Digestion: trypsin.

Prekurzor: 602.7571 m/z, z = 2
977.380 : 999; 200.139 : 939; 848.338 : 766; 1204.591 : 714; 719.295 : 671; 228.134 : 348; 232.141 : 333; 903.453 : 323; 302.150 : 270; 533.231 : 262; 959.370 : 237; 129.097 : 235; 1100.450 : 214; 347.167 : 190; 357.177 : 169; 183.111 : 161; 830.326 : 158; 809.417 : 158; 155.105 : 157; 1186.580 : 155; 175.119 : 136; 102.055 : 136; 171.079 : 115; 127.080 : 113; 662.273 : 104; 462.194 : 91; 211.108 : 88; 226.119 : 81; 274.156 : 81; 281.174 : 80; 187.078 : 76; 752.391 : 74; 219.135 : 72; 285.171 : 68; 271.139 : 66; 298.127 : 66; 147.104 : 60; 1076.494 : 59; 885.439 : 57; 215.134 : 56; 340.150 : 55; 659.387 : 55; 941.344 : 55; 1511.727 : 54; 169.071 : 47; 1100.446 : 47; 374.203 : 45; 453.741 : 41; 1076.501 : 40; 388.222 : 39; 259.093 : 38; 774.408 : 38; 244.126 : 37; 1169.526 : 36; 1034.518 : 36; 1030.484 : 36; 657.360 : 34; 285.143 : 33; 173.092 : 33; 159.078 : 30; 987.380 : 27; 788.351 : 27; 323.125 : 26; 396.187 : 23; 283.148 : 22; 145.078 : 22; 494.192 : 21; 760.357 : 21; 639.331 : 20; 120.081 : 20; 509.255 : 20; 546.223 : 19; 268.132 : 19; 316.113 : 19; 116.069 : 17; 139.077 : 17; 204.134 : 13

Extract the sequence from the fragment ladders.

A precursor at m/z 602.7571 with charge 2+ means a neutral mass of 1203.500 Da.

Take water plus a proton (19.018) as the start and read the y series from the C-terminus:
y1 175.119: +156.101 = R
y2 232.141: +57.022 = G
y3 347.167: +115.026 = D
y4 462.194: +115.027 = D
y5 533.231: +71.037 = A
y6 662.273: +129.042 = E
y7 719.295: +57.022 = G
y8 848.338: +129.043 = E
y9 977.380: +129.042 = E
Gap from the last y ion to MH+: 227.13 = a gap that fits A + R, or L/I + N, or Q + V (order open)

From the N-terminus, the b series, with one proton (1.007) as its origin:
b2 228.134: +227.127 = a gap that fits A + R, or L/I + N, or Q + V (order open)
b3 357.177: +129.043 = E

Putting the steps together: <227.127>EEGEADDGR. This is not a full sequence.

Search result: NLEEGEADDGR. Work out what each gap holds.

NL weighs 227.127, for the gap of 227.127.
The peptide's calculated mass is 1203.500 Da.

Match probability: 0.99
Peak labels: 175.119 [y1+ +R], 232.141 [y2+ +G], 347.167 [y3+ +D], 462.194 [y4+ +D], 533.231 [y5+ +A], 662.273 [y6+ +E], 719.295 [y7+ +G], 848.338 [y8+ +E], 977.380 [y9+ +E], 228.134 [b2+ +NL], 357.177 [b3+ +E], 323.125 [y6-NH3++], 830.326 [y8-H2O+], 959.370 [y9-H2O+], 211.108 [b2-NH3+], 340.150 [b3-NH3+], 200.139 [a2+], 259.093 [internal EE], 316.113 [internal EEG], 102.055 [immonium E]